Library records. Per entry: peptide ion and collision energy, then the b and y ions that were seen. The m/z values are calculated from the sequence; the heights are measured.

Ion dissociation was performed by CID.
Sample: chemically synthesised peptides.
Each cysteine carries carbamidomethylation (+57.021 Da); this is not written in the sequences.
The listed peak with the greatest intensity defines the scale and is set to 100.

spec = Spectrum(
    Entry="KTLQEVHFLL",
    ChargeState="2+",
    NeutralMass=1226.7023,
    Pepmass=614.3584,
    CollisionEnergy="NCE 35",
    mz_array=np.array([230.150,245.186,314.694,343.234,350.205,379.216,392.254,418.735,443.245,471.293,492.269,499.787,529.313,548.811,550.311,600.335,628.382,699.404,757.424,836.462,885.483,983.531,998.567,1096.615,1099.615]),
    intensity_array=np.array([1,3,1,1,1,1,2,28,1,1,57,2,9,100,2,4,3,9,3,20,1,8,3,1,7]),
    label=["b2+","y2+","y5++","b3+","b6++","y6++","y3+","b7++","y7++","b4+","b8++","y8++","y4+","b9++","y9++","b5+","y5+","b6+","y6+","b7+","y7+","b8+","y8+","b9+","y9+"]
)

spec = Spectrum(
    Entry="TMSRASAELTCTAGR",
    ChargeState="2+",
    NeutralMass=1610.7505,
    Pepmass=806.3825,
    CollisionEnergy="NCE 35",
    mz_array=np.array([232.140,233.095,303.178,320.127,353.171,404.225,454.219,474.234,476.229,533.253,547.266,564.256,604.774,634.298,646.822,655.297,665.304,690.338,690.816,705.335,719.327,755.859,778.388,834.377,907.430,947.461,978.467,1048.509,1065.499,1136.536,1208.540,1292.638,1309.588,1379.670,1380.625,1437.646]),
    intensity_array=np.array([1,4,4,21,3,9,5,3,26,3,16,24,10,13,13,18,32,22,12,21,16,14,100,65,36,29,32,28,64,72,13,3,12,4,11,19]),
    label=["y2+","b2+","y3+","b3+","b7++","y4+","y8++","b9++","b4+","y10++","b5+","y5+","b11++","b6+","y12++","b12++","y6+","y13++","b13++","b7+","b14++","y14++","y7+","b8+","y8+","b9+","y9+","b10+","y10+","y11+","b11+","y12+","b12+","y13+","b13+","b14+"]
)

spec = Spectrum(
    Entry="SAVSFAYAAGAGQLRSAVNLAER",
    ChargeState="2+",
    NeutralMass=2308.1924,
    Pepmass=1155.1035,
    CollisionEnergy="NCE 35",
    mz_array=np.array([345.177,375.199,488.283,492.245,563.282,602.326,657.368,692.886,701.394,721.397,725.875,726.346,756.916,769.392,772.431,792.434,797.383,854.444,859.463,868.420,873.966,909.484,911.466,925.441,968.008,983.019,996.479,1003.526,1015.564,1026.535,1053.500,1068.048,1076.069,1111.587,1128.648,1181.559,1256.707,1294.643,1313.728,1441.787,1450.744,1512.824,1537.776,1583.861,1608.813,1707.881,1746.925,1817.962,1821.924,1935.008,1965.030]),
    intensity_array=np.array([3,13,15,1,7,25,24,14,19,14,13,13,21,11,30,21,13,13,100,17,16,26,15,11,14,34,16,6,15,31,13,21,20,79,36,9,12,12,9,16,52,12,16,7,14,31,1,2,22,17,1]),
    label=["b4+","y3+","y4+","b5+","b6+","y5+","y12++","y13++","y6+","y14++","b15++","b7+","y15++","b16++","y7+","y16++","b8+","b18++","y8+","b9+","y17++","y18++","b19++","b10+","b20++","y19++","b11+","b21++","y9+","y20++","b12+","b22++","y21++","y22++","y10+","b13+","y11+","b14+","y12+","y14+","b15+","y15+","b16+","y16+","b17+","b18+","y17+","y18+","b19+","b20+","y19+"]
)

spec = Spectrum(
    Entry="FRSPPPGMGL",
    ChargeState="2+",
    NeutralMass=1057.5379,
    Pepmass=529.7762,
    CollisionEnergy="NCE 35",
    mz_array=np.array([189.123,293.161,304.177,320.164,370.198,377.185,391.209,435.718,456.242,464.229,474.238,488.262,571.291,585.314,668.344,682.367,739.389,755.376,870.429,911.477,927.451]),
    intensity_array=np.array([10,1,7,7,12,1,10,51,6,100,12,6,8,13,9,2,9,8,30,2,21]),
    label=["y2+","b5++","b2+","y3+","b7++","y4+","b3+","b8++","y9++","b9++","y5+","b4+","y6+","b5+","y7+","b6+","b7+","y8+","b8+","y9+","b9+"]
)

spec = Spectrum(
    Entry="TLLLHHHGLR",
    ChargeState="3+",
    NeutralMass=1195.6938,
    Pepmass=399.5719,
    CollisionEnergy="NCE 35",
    mz_array=np.array([173.116,175.119,215.139,241.645,288.203,289.687,310.175,328.223,345.224,358.216,378.704,426.746,435.246,441.307,455.256,482.283,491.788,511.798,548.330,578.366,619.342,715.425,756.401,852.484,869.485]),
    intensity_array=np.array([1,3,17,5,2,1,6,15,6,3,26,2,17,2,1,8,100,1,19,1,4,1,1,1,1]),
    label=["y3++","y1+","b2+","y4++","y2+","b5++","y5++","b3+","y3+","b6++","y6++","b7++","y7++","b4+","b8++","y4+","y8++","b9++","y9++","b5+","y5+","b6+","y6+","b7+","y7+"]
)

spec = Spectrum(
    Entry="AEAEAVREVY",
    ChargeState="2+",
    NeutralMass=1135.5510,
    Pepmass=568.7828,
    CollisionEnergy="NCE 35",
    mz_array=np.array([182.081,201.087,272.124,281.150,364.190,401.167,410.192,428.712,468.743,472.204,478.246,533.264,566.293,665.362,727.373,736.399,856.416,865.441,936.479,955.484]),
    intensity_array=np.array([19,6,3,4,1,3,2,14,4,3,100,2,1,7,4,5,16,2,9,35]),
    label=["y1+","b2+","b3+","y2+","b7++","b4+","y3+","b8++","y8++","b5+","b9++","y9++","y4+","y5+","b7+","y6+","b8+","y7+","y8+","b9+"]
)

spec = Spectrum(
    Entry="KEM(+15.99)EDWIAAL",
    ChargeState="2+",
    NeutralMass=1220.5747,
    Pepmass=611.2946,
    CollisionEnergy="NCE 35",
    mz_array=np.array([203.139,258.145,274.176,325.129,387.260,405.180,474.710,510.229,534.223,545.747,573.340,649.250,688.366,817.409,835.329,948.413,964.444,1019.450,1090.487,1093.487]),
    intensity_array=np.array([4,1,4,1,2,1,2,17,2,100,2,1,1,15,4,11,15,14,7,1]),
    label=["y2+","b2+","y3+","b5++","y4+","b3+","b7++","b8++","b4+","b9++","y5+","b5+","y6+","y7+","b6+","b7+","y8+","b8+","b9+","y9+"]
)

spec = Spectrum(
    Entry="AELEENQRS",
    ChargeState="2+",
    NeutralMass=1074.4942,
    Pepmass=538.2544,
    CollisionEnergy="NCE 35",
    mz_array=np.array([201.087,262.151,314.171,317.151,381.672,390.210,438.215,443.214,485.733,502.736,504.252,572.256,633.295,686.299,762.338,814.358,875.422,970.459,1004.464]),
    intensity_array=np.array([29,11,18,1,1,11,100,21,83,4,28,12,50,5,54,6,47,1,1]),
    label=["b2+","y2+","b3+","y5++","y6++","y3+","y7++","b4+","b8++","y8++","y4+","b5+","y5+","b6+","y6+","b7+","y7+","b8+","y8+"]
)

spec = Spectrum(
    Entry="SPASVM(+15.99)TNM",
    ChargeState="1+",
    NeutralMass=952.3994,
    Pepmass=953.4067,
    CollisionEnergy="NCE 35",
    mz_array=np.array([343.161,365.149,442.230,512.184,589.265,611.253,690.313,698.285,769.322,804.356,866.375]),
    intensity_array=np.array([3,8,28,100,53,22,52,35,79,81,15]),
    label=["b4+","y3+","b5+","y4+","b6+","y5+","b7+","y6+","y7+","b8+","y8+"]
)